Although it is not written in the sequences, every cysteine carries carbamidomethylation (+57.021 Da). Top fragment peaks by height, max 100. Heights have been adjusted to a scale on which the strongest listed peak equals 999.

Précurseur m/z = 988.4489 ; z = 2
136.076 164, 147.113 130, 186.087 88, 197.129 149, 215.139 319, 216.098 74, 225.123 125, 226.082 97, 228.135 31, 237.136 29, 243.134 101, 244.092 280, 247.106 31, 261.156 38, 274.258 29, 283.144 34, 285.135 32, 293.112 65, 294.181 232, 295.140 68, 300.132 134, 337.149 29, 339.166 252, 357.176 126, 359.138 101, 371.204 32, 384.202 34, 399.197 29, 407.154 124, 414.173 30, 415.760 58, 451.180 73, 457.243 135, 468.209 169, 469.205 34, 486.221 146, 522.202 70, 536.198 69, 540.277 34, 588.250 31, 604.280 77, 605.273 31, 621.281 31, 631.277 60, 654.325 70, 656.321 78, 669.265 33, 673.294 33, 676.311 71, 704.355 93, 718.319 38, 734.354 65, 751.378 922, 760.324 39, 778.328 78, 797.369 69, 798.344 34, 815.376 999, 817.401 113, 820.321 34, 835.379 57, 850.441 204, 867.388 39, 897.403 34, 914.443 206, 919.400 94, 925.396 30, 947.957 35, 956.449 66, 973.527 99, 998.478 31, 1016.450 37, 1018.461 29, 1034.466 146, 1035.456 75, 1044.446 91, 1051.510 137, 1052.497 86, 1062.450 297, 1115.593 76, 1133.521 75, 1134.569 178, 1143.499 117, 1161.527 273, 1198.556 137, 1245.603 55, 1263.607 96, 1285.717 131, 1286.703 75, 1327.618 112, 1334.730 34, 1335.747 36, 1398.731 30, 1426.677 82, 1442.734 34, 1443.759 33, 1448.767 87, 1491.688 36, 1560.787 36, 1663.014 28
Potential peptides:
  EINEYEFHVPNM[Oxidation]YFK: near certain
PTMs: oxidation on M12
Intensity explained: 75%
From protein: Larval serum protein 1 alpha chain (Lsp1alpha, P11995)
Protein's organism: Drosophila melanogaster
Order not shown by the fragments: E1-I2
Ions assigned: 147.11: y1, 294.18: y2, 457.24: y3, 604.28: y4, 718.32: y5, 815.38: y6, 914.44: y7, 1051.51: y8, 1198.56: y9, 1327.62: y10, 867.39: y13²⁺, 243.13: b2, 357.18: b3, 486.22: b4, 778.33: b6, 925.40: b7, 1062.45: b8, 1161.53: b9, 760.32: b12²⁺, 540.28: y4-CH4SO, 654.33: y5-CH4SO, 751.38: y6-CH4SO, 798.34: y6-NH3, 850.44: y7-CH4SO, 897.40: y7-NH3, 1034.47: y8-NH3, 1134.57: y9-CH4SO, 1263.61: y10-CH4SO, 1426.68: y11-CH4SO, 225.12: b2-H2O, 339.17: b3-H2O, 468.21: b4-H2O, 631.28: b5-H2O, 1044.45: b8-H2O, 1143.50: b9-H2O, 621.28: b10-NH3²⁺, 215.14: a2, 1133.52: a9, 956.45: p-CH4SO²⁺, 197.13: VP internal, 216.10: NE-CO internal, 226.08: NE-H2O internal, 228.14: IN internal, 237.14: HV internal, 244.09: NE internal, 285.14: FH internal, 293.11: EY internal, 359.14: PNM[Oxidation] internal, 384.20: FHV internal, 407.15: NEY internal, 522.20: PNM[Oxidation]Y internal, 536.20: NEYE internal, 669.27: PNM[Oxidation]YF internal, 136.08: imm. Y

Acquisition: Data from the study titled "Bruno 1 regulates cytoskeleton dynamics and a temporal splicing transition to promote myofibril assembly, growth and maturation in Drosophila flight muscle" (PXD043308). The biological material was derived from Drosophila melanogaster. Enzymatic digestion was performed using trypsin. Fragment spectra were generated by HCD and measured on Q Exactive HF.